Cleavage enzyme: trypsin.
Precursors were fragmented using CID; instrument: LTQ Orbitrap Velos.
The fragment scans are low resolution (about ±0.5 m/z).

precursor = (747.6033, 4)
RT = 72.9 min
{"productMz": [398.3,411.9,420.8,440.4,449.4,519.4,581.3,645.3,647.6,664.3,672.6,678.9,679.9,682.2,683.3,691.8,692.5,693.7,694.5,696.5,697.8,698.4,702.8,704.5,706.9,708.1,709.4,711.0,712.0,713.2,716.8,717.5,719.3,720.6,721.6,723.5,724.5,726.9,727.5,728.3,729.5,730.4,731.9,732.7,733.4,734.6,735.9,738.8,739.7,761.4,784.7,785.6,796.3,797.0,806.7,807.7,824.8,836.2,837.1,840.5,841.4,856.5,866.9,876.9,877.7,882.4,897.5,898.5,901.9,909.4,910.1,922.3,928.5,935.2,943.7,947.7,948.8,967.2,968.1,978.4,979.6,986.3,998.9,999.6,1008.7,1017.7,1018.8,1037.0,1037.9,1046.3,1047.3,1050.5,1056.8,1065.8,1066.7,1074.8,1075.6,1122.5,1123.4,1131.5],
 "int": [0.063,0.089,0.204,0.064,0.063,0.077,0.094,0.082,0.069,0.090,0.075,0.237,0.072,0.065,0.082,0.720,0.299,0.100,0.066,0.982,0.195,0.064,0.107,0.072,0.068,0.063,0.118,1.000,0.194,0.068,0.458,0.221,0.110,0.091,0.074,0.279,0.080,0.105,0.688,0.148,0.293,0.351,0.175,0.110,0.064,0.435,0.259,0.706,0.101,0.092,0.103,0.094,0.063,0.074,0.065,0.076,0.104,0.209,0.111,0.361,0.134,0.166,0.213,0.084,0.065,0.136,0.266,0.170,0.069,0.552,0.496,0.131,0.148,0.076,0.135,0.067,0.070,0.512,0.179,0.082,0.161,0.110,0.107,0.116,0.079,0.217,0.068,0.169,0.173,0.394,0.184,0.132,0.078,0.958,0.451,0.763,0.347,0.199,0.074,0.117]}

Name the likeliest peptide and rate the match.
1. STHGDTQLGGTDM[Oxidation]DNTLIDYIATEFKK, 99%

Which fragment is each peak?
420.8: b8^2
449.4: b9^2
581.3: b6-18
709.4: b7-18
716.8: b14^2 or y19^3
723.5: y6
724.5: y6 13C
727.5: b7
728.3: b7 13C
836.2: y14^2
840.5: b8
841.4: b8 13C
897.5: b9
898.5: b9 13C
909.4: y15^2
967.2: y16^2
999.6: y8
1017.7: y17^2
1046.3: y18^2
1074.8: y19^2
1131.5: y20^2

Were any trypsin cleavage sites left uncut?
No cut occurred after K26, so the count is 1.